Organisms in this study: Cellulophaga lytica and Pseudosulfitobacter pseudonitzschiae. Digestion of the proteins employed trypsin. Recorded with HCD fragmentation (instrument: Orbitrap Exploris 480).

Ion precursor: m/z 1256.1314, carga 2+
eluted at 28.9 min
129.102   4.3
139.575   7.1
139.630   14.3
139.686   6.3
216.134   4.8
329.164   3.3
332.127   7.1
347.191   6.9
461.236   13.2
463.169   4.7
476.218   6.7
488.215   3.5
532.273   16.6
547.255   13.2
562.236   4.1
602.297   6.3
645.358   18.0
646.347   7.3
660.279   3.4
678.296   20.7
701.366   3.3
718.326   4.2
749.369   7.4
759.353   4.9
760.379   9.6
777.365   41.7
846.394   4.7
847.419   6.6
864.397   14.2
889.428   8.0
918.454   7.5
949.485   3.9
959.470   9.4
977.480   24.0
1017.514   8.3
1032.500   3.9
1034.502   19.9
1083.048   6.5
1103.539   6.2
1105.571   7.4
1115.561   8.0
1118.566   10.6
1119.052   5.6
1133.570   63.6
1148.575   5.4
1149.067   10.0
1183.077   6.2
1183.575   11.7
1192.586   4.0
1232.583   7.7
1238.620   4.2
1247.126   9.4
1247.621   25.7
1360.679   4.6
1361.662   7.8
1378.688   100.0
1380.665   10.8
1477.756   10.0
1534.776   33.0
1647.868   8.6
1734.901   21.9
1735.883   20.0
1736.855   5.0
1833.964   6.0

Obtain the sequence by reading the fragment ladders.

The precursor at m/z 1256.1314, charge 2+, has a neutral mass of 2510.248 Da.

Stepping through the y ions from the C-terminus, beginning from water plus a proton (19.018):
y? 347.191: +328.173 = a stretch of undetermined residues
y? 461.236: +114.045 = N
y? 532.273: +71.037 = A
y? 645.358: +113.085 = L/I
y? 760.379: +115.021 = D
y? 889.428: +129.049 = E
y? 1017.514: +128.086 = K
y? 1118.566: +101.052 = T
y? 1378.688: +260.122 = a mass that would fit L/I + M(+15.99), or P + Y
y? 1477.756: +99.068 = V
y? 1534.776: +57.020 = G
y? 1647.868: +113.092 = L/I
y? 1734.901: +87.033 = S
y? 1833.964: +99.063 = V
Last y ion to MH+: 677.29 = a stretch of undetermined residues

Starting from a proton (1.007), the b series reads from the N-terminus:
b2 216.134: +215.127 = a mass that would fit K + S
b4 476.218: +260.084 = a mass that would fit E + M
b5 547.255: +71.037 = A
b6 678.296: +131.041 = M
b7 777.365: +99.069 = V
b8 864.397: +87.032 = S
b9 977.480: +113.083 = L/I
b10 1034.502: +57.022 = G
b11 1133.570: +99.068 = V

Reading, N- to C-terminus: [215.127][260.084]AMVSLGV[260.122]TKEDLAN[328.173] (unresolved stretches are given as masses). I and L are not distinguished.

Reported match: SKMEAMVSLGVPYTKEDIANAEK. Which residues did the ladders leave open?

SK weighs 215.127, for the gap of 215.127.
ME weighs 260.083, for the gap of 260.084.
PY weighs 260.116, for the gap of 260.122.
AEK weighs 328.175, for the gap of 328.173.
Its calculated mass is 2510.240 Da, and the precursor gives 2510.248.

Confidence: very high
Assignments: 129.102 y1-H2O; 216.134 b2; 329.164 b3-H2O; 332.127 internal-MEA; 347.191 y3; 461.236 y4; 463.169 internal-MEAM; 476.218 b4; 532.273 y5; 547.255 b5; 645.358 y6; 660.279 b6-H2O; 678.296 b6; 749.369 a7; 759.353 b7-H2O; 760.379 y7; 777.365 b7; 846.394 b8-H2O; 864.397 b8; 889.428 y8; 949.485 a9; 959.470 b9-H2O; 977.480 b9; 1017.514 y9; 1034.502 b10; 1105.571 a11; 1115.561 b11-H2O; 1118.566 y10; 1133.570 b11; 1148.575 y21 2+; 1149.067 y21 2+ M+1; 1183.077 b22 2+; 1183.575 b22 2+ M+1; 1247.126 precursor-H2O 2+; 1247.621 precursor-NH3 2+; 1360.679 y12-H2O; 1361.662 y12-NH3; 1378.688 y12; 1477.756 y13; 1534.776 y14; 1647.868 y15; 1734.901 y16; 1833.964 y17